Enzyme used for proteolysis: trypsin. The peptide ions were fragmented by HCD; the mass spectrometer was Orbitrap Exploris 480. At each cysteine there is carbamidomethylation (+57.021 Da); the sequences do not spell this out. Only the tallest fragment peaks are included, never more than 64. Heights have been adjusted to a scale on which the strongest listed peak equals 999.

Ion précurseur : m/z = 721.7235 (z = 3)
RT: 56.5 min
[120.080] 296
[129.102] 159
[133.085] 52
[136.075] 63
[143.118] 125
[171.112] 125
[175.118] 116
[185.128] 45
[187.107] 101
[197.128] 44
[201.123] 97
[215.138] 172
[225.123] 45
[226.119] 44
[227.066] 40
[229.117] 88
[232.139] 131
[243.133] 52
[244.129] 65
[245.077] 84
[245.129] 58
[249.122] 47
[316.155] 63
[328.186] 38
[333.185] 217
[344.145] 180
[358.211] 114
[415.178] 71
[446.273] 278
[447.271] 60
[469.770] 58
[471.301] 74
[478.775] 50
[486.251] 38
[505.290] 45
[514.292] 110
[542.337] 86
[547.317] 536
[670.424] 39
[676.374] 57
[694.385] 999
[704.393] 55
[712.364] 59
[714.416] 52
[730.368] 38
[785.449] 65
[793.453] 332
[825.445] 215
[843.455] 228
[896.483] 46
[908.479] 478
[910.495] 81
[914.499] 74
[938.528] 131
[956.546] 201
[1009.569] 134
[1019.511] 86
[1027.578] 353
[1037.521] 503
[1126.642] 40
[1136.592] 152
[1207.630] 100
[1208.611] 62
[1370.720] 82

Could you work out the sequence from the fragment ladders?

Precursor neutral mass is 2162.149 Da (m/z 721.7235, charge state 3+).

y series from the C-terminal end, starting value H2O + H+ (19.018):
y1 175.118: +156.100 = R
y2 232.139: +57.021 = G
y3 333.185: +101.046 = T
y4 446.273: +113.088 = L/I
y5 547.317: +101.044 = T
y6 694.385: +147.068 = F
y7 793.453: +99.068 = V
y8 908.479: +115.026 = D
y9 1037.521: +129.042 = E
y10 1136.592: +99.071 = V
y11 1207.630: +71.038 = A
Interval from the last y ion to the full peptide (MH+): 955.53 = an unread stretch

b series (read from the N-terminus; start 1.007, a proton):
b2 243.133: +242.126 = a gap, perhaps E + L/I, or K + N
b4 486.251: +243.118 = a gap, perhaps D + K, or G + W, or R + S
b6 730.368: +244.117 = a gap, perhaps F + P, or L/I + M
b7 843.455: +113.087 = L/I
b8 956.546: +113.091 = L/I
b9 1027.578: +71.032 = A
b10 1126.642: +99.064 = V
b12 1370.720: +244.078 = a gap, perhaps D + E, or M(+15.99) + P

So far the sequence reads <gap 242.126><gap 243.118><gap 244.117>LLAVEDVFTLTGR, with masses in place of the unread parts. Mass does not tell L from I, so L stands for either.

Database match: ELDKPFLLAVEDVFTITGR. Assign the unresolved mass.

EL accounts for the 242.126 gap (calc. 242.127).
DK accounts for the 243.118 gap (calc. 243.122).
PF accounts for the 244.117 gap (calc. 244.121).
The whole peptide comes to 2162.162 Da, against 2162.149 measured.

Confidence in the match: 99%
Fragment matches:
Imm-F: 120.080
int(AV-CO): 143.118
int(AV): 171.112
y1: 175.118
int(LA): 185.128
int(LD-CO): 201.123
a2: 215.138
b2-H2O: 225.123
int(ED-H2O): 227.066
int(LD): 229.117
y2: 232.139
b2: 243.133
int(DK): 244.129
int(ED): 245.077
int(PF): 245.129
int(FT): 249.122
y3-NH3: 316.155
y3: 333.185
int(VED): 344.145
int(PFL): 358.211
int(AVED): 415.178
y4: 446.273
b8-H2O^2: 469.770
b8^2: 478.775
b4: 486.251
b9-H2O^2: 505.290
b9^2: 514.292
y5: 547.317
y6-H2O: 676.374
y6: 694.385
b6-H2O: 712.364
b6: 730.368
y7: 793.453
b7-H2O: 825.445
b7: 843.455
y8: 908.479
b8-H2O: 938.528
b8: 956.546
b9-H2O: 1009.569
y9-H2O: 1019.511
b9: 1027.578
y9: 1037.521
b10: 1126.642
y10: 1136.592
y11: 1207.630
b12: 1370.720